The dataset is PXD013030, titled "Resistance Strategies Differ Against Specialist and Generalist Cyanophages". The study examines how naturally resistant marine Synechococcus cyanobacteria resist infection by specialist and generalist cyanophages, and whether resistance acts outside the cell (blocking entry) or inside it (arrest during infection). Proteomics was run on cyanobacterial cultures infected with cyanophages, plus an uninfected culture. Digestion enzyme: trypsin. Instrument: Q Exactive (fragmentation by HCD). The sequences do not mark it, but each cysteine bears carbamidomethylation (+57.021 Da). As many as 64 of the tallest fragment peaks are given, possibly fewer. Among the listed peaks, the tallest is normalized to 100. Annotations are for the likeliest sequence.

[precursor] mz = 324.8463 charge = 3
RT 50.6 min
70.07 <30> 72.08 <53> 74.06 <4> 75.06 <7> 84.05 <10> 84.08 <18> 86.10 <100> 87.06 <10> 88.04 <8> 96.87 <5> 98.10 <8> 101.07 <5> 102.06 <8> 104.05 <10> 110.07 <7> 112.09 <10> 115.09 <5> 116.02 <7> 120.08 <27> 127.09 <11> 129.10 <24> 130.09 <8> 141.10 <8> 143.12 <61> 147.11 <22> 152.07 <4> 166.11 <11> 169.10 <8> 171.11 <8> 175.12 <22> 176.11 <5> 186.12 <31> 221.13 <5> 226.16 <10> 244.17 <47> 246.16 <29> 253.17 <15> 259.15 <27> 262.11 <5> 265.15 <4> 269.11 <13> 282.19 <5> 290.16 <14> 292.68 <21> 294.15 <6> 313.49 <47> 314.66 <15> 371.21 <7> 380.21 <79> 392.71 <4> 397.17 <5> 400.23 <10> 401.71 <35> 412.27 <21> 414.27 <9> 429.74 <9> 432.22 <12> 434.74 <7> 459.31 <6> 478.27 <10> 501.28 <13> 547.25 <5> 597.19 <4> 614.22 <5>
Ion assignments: y1 +R = 175.12, y2^2 +R = 166.11, y4^2 +GE = 259.15, y6^2 +LE = 380.21, y7^2 +V = 429.74, y5-H2O^2 = 314.66, y6-H2O^2 = 371.21, a1 = 87.06, a2 = 186.12, imm. V = 72.08, imm. E-H2O = 84.05, imm. L/I = 86.10, imm. E = 102.06, imm. R-NH3 = 112.09
Peptide matches:
#1 NVLEGERR (probable)
Mods: none | Elemental formula: C39H69N15O14 | Calculated monoisotopic mass: 971.5148 Da | Error: +2.3 ppm | Backbone bonds with an ion: 5 of 7 | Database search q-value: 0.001 | Observed mass: 971.517 Da | Order not fixed by the main ion series: L3-E4, G5-E6